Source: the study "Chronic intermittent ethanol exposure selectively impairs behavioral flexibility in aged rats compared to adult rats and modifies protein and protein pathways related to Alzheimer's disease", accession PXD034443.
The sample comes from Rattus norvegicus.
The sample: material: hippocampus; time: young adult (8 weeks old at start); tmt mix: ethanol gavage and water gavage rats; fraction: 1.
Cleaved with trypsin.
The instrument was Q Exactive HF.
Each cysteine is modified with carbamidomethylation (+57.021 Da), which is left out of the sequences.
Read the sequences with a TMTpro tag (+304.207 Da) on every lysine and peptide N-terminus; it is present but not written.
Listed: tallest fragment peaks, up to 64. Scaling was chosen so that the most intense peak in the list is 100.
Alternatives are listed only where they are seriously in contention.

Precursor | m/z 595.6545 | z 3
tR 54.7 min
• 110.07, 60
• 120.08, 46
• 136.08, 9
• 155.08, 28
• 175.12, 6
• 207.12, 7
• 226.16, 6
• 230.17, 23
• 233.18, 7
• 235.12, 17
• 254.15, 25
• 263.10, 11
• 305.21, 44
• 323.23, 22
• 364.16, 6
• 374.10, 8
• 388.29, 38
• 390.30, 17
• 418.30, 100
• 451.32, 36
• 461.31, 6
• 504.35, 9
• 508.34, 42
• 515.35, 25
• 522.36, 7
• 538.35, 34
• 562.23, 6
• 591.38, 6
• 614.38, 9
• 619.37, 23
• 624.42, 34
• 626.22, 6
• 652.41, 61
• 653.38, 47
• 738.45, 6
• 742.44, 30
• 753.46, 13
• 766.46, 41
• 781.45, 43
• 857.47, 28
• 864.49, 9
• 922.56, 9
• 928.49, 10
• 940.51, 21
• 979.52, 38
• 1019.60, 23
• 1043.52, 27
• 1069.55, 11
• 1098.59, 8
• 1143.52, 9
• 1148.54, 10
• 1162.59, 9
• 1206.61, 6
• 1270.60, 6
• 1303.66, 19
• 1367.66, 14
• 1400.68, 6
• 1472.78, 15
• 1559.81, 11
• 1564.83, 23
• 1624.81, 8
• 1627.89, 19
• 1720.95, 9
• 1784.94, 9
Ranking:
#1 LPHEM[Oxidation]DFSGK, 99%
Mods: oxidation on M5
Monoisotopic mass: 1783.9424 Da
Mass error: -0.4 ppm
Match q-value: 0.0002
Neutral mass: 1783.942 Da
Matched peaks: {"110.07": "imm. H", "120.08": "imm. F", "207.12": "PH-28 internal", "235.12": "PH internal", "263.10": "DF internal", "305.21": "tag ion", "364.16": "PHE internal", "390.30": "a1", "418.30": "b1", "451.32": "y1", "508.34": "y2", "515.35": "b2", "624.42": "a3", "626.22": "PHEM[Oxidation]D internal", "652.41": "b3", "742.44": "y4", "753.46": "a4", "781.45": "b4", "857.47": "y5", "864.49": "b5-64", "928.49": "b5", "940.51": "y6-64", "979.52": "b6-64", "1043.52": "b6", "1069.55": "y7-64", "1206.61": "y8-64", "1270.60": "y8", "1303.66": "y9-64", "1367.66": "y9"}